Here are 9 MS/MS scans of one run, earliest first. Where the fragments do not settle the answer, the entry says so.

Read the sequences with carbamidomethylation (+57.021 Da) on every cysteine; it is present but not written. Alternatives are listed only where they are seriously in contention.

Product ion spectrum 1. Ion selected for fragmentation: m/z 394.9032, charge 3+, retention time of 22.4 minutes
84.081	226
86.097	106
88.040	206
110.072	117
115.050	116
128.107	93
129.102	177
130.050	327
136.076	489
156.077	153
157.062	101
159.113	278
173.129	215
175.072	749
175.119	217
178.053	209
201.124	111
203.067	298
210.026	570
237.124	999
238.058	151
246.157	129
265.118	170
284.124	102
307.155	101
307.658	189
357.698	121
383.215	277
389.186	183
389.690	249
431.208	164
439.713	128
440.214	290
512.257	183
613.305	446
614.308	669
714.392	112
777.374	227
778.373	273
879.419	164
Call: KLNLPADQRK 0.60 or something else 0.40
Matched peaks: 714.392 -> y(6), 357.698 -> y(6)++, 129.102 -> y(1)-H2O, 84.081 -> immonium K-NH3, 86.097 -> immonium L/I, 88.040 -> immonium D

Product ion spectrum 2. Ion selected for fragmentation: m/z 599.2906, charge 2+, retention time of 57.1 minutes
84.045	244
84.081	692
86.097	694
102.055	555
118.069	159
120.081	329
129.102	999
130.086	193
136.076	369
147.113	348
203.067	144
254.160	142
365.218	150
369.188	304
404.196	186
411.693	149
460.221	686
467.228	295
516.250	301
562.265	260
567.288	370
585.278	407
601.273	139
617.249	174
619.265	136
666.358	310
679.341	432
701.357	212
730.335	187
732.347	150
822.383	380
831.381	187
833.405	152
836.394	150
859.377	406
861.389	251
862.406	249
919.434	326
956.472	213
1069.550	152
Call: SDTDLVASFSR 0.90
Matched peaks: 567.288 -> y(5), 666.358 -> y(6), 203.067 -> b(2), 86.097 -> immonium L/I, 120.081 -> immonium F

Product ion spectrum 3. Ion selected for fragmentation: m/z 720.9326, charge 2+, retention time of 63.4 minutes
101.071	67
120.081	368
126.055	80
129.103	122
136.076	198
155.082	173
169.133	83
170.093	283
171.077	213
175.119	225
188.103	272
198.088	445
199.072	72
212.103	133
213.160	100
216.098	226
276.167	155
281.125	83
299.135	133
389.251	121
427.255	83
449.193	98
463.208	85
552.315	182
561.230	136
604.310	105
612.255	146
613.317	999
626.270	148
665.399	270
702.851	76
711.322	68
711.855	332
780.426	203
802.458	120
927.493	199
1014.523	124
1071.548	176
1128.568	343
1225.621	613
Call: VLVDVLGPTFRPK 0.90
Matched peaks: 802.458 -> y(7), 213.160 -> b(2), 427.255 -> b(4), 129.103 -> y(1)-H2O, 120.081 -> immonium F
Probably co-isolated: QSPGGSFDLYITR, 2+, precursor 720.86. Ions: 175.119 -> y(1), 216.098 -> b(2), 276.167 -> y(2), 389.251 -> y(3), 552.315 -> y(4), 665.399 -> y(5), 780.426 -> y(6), 927.493 -> y(7), 1014.523 -> y(8), 1071.548 -> y(9), 1128.568 -> y(10), 1225.621 -> y(11)

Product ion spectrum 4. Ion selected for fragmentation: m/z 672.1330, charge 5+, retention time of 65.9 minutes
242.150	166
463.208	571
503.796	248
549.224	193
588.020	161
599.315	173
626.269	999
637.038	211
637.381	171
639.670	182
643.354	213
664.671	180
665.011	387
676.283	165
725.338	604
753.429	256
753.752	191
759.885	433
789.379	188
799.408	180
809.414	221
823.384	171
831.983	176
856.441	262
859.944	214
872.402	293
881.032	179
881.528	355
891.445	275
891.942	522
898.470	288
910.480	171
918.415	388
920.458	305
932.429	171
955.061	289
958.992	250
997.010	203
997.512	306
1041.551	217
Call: TSDGKPPNSLAQDEPTTVDEALAVIQHTHER 0.60 or something else 0.40
Matched peaks: 920.458 -> y(7), 759.885 -> y(13)++, 809.414 -> y(14)++, 859.944 -> y(15)++, 910.480 -> y(16)++, 958.992 -> y(17)++, 639.670 -> y(17)+++, 997.512 -> b(10), 789.379 -> y(6)-H2O

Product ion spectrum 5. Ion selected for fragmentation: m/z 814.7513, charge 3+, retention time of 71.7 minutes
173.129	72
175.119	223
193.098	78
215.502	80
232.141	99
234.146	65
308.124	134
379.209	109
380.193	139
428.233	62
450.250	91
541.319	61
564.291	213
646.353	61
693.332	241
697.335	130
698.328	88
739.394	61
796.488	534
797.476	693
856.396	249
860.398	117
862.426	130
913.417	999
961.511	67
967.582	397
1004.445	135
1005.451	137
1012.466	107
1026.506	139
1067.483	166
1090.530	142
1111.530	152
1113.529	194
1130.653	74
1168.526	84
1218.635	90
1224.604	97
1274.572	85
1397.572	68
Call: (-17.03)-QDEK(+14.02)ISDQAVIKEVTDAAGNVSK 0.90
Matched peaks: 234.146 -> y(2), 646.353 -> y(7), 862.426 -> y(9), 961.511 -> y(10), 1090.530 -> y(11), 1218.635 -> y(12), 739.394 -> y(21)+++, 698.328 -> b(6), 1012.466 -> b(9), 1111.530 -> b(10), 1224.604 -> b(11)
Probably co-isolated: SGYPGPQGPYYCSIGYENAFGR, 3+, precursor 814.03. Ions: 175.119 -> y(1), 232.141 -> y(2), 308.124 -> b(3), 379.209 -> y(3), 450.250 -> y(4), 564.291 -> y(5), 693.332 -> y(6), 856.396 -> y(7), 913.417 -> y(8), 1004.445 -> b(10), 1026.506 -> y(9), 1113.529 -> y(10)

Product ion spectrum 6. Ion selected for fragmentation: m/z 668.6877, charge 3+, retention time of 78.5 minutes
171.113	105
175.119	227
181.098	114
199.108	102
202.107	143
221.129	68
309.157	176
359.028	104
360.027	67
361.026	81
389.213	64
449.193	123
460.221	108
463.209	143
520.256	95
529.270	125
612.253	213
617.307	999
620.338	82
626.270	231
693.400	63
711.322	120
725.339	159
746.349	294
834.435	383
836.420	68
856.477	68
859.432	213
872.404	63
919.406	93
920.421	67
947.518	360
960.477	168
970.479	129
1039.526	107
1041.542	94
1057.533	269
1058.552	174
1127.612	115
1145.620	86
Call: KIGSFSVDLPTLEPMVDR 0.99
Matched peaks: 175.119 -> y(1), 389.213 -> y(3), 520.256 -> y(4), 617.307 -> y(5), 309.157 -> y(5)++, 746.349 -> y(6), 859.432 -> y(7), 960.477 -> y(8), 1057.533 -> y(9), 529.270 -> y(9)++, 620.338 -> b(6), 834.435 -> b(8), 947.518 -> b(9), 1145.620 -> b(11), 1039.526 -> y(9)-H2O, 1127.612 -> b(11)-H2O, 171.113 -> internal IG, 181.098 -> internal PT-H2O, 199.108 -> internal PT

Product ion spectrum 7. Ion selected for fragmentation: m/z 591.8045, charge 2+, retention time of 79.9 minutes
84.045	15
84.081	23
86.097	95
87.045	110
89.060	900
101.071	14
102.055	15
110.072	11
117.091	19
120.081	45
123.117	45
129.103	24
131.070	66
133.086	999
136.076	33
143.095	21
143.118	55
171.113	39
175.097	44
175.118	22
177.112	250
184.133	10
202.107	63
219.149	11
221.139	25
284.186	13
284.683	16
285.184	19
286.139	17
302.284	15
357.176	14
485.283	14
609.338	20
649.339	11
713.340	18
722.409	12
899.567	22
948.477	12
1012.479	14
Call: AVDAIFM(+15.99)MLR 0.55 or AVDAIFMM(+15.99)LR 0.35
Matched peaks (best match): 175.118 -> y(1), 713.340 -> y(5), 1012.479 -> y(8), 171.113 -> b(2), 286.139 -> b(3), 357.176 -> b(4), 143.118 -> a(2), 86.097 -> immonium L/I, 120.081 -> immonium F

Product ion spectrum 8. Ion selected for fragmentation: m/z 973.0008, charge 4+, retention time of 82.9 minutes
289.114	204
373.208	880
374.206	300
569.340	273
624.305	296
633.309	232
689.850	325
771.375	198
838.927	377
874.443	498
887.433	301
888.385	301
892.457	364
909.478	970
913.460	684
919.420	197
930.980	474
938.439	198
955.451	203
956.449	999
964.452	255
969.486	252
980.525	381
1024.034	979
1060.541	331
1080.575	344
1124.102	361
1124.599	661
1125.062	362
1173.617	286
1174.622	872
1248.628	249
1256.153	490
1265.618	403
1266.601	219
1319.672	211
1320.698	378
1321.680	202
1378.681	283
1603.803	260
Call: SSNINGKLSYSNLYTSISVLAGHYASYGPKFPVPEK 0.90
Matched peaks: 373.208 -> y(3), 569.340 -> y(5), 838.927 -> y(15)++, 874.443 -> y(16)++, 930.980 -> y(17)++, 980.525 -> y(18)++, 1024.034 -> y(19)++, 1080.575 -> y(20)++, 1124.102 -> y(21)++, 1174.622 -> y(22)++, 1256.153 -> y(23)++, 913.460 -> y(25)+++, 289.114 -> b(3), 1265.618 -> b(12), 633.309 -> b(12)++, 1378.681 -> b(13), 689.850 -> b(13)++, 771.375 -> b(14)++, 624.305 -> b(12)-H2O++, 1124.599 -> y(21)++ isotope

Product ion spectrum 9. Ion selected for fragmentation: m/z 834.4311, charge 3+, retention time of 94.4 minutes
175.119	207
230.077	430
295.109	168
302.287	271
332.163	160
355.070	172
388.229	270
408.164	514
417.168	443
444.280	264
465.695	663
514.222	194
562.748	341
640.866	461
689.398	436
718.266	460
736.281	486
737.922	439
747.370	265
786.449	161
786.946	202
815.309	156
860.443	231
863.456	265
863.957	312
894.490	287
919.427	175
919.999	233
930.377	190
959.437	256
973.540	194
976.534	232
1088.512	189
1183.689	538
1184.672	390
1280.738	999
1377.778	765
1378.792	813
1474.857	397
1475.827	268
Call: TGAEM(+15.99)ETPPPPPPPLLLSWEGLR 0.90
Matched peaks: 175.119 -> y(1), 747.370 -> y(6), 973.540 -> y(8), 1183.689 -> y(10), 1280.738 -> y(11), 640.866 -> y(11)++, 1377.778 -> y(12), 689.398 -> y(12)++, 1474.857 -> y(13), 737.922 -> y(13)++, 786.449 -> y(14)++, 736.281 -> b(7), 930.377 -> b(9), 718.266 -> b(7)-H2O, 815.309 -> b(8)-H2O, 786.946 -> y(14)++ isotope, 1378.792 -> y(12) isotope

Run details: The analysed material came from Ectocarpus siliculosus. Conditions of this sample: strain: Ec32; material: histones from isolated nuclei; extract: acid-extracted histones, SDS-PAGE gel band, protease digest. Peptides were produced with trypsin as the protease. Measured on Q Exactive HF-X (HCD).